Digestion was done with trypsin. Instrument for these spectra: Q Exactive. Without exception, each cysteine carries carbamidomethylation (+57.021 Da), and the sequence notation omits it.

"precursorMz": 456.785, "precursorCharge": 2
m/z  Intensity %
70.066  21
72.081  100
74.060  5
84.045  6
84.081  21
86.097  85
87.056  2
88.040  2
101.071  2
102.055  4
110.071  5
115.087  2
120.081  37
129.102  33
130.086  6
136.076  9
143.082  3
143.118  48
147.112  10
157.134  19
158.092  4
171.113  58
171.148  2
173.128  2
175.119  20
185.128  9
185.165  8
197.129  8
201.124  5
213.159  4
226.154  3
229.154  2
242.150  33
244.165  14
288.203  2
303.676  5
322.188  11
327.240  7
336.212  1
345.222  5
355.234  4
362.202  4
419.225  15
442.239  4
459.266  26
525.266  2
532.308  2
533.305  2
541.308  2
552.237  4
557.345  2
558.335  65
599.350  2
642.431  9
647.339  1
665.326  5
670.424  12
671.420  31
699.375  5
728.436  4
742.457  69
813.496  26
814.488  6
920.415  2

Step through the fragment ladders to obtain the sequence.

Converting the precursor at m/z 456.785 (2+) to neutral mass gives 911.555 Da.

y series, C-terminal end first, starting from the mass of water plus a proton (19.018):
y1 175.119: +156.101 = R
y2 288.203: +113.084 = L/I
y3 345.222: +57.019 = G
y4 459.266: +114.044 = N
y5 558.335: +99.069 = V
y6 671.420: +113.085 = L/I
y7 742.457: +71.037 = A
y8 813.496: +71.039 = A
Gap from the last y ion to MH+: 99.07 = V

Start at 1.007 (a proton) and follow the b series from the N-terminus:
b2 171.113: +170.106 = a mass that would fit A + V, or G + L/I
b3 242.150: +71.037 = A
b4 355.234: +113.084 = L/I

The peptide in the match is VAAIVNGIR, at 911.555 Da by calculation. Note that the steps do not separate L from I.

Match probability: 99%
Ion assignments: 72.081 imm(V), 86.097 imm(L/I), 87.056 imm(N), 115.087 internal-AA-CO, 143.082 internal-AA, 143.118 a2, 157.134 internal-AI-CO, 158.092 y1-NH3, 171.113 b2, 175.119 y1, 185.128 internal-AI, 185.165 internal-IV-CO, 213.159 internal-IV, 242.150 b3, 288.203 y2, 327.240 a4, 336.212 y6^2+, 345.222 y3, 355.234 b4, 442.239 y4-NH3, 459.266 y4, 541.308 y5-NH3, 558.335 y5, 671.420 y6, 742.457 y7, 813.496 y8